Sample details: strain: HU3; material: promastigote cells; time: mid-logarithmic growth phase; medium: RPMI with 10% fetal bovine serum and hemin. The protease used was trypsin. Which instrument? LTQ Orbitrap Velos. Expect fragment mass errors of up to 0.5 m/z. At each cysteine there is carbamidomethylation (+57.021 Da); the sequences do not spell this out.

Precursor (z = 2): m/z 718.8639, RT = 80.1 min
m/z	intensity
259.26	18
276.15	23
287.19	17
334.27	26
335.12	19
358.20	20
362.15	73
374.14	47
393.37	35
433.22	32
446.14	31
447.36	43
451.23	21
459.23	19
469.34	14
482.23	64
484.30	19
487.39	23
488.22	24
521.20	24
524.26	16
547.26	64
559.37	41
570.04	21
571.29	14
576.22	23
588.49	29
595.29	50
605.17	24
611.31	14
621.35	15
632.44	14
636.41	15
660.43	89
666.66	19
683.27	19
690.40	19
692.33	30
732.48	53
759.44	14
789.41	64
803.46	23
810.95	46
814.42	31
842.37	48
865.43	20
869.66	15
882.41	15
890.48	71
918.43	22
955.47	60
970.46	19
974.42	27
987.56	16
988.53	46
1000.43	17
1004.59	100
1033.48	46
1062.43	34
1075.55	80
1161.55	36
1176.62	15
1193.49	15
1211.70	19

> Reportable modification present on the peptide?
Affirmative: cyclisation to pyroglutamate on the N-terminus.

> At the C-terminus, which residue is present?
Residue: arginine (R).

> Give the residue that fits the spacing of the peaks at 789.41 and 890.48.
A residue mass of 101.05, that of threonine (T), matches the observed gap of 101.07.

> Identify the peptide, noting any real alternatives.
(pyro)-QLHANTETLAAER
Reliability: secure, 99%

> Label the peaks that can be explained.
446.14,y4
559.37,y5
660.43,y6
789.41,y7
890.48,y8
1004.59,y9
1075.55,y10
362.15,b3
433.22,b4
547.26,b5
1062.43,b10
287.19,y2-NH3
358.20,y3-NH3
759.44,b7-H2O
974.42,b9-NH3
334.27,a3